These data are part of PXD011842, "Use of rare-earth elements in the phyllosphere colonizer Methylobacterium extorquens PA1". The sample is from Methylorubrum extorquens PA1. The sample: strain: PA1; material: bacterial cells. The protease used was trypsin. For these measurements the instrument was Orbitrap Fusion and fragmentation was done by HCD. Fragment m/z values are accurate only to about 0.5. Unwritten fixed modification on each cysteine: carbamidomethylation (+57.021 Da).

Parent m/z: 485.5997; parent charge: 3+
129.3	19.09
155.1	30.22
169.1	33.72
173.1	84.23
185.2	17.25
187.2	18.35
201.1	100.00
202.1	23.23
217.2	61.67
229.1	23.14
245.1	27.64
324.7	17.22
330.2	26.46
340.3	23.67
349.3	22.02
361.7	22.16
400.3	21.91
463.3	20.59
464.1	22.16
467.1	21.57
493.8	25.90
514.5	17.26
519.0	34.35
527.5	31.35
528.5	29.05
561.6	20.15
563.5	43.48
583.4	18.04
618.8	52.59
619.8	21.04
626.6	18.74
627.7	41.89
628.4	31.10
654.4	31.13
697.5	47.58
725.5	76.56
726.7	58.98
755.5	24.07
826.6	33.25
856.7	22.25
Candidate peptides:
#1 AEEAEVEALLKRP (prob. 99%)
Mods: none; Elemental formula: C63H107N17O22; Calculated monoisotopic mass: 1453.7777 Da; Precursor mass error: -0.3 ppm; Explained intensity: 35%; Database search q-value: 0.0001; From protein: Cytochrome c-type biogenesis protein (cycL, A0A1S1P300); Protein positions: 141-153
Annotation: [(173.1, "a2"), (201.1, "b2"), (330.2, "b3"), (349.3, "y6++"), (400.3, "y3"), (563.5, "y10++"), (583.4, "b11-H2O++"), (626.6, "y5"), (627.7, "y11++"), (697.5, "y6"), (826.6, "y7")]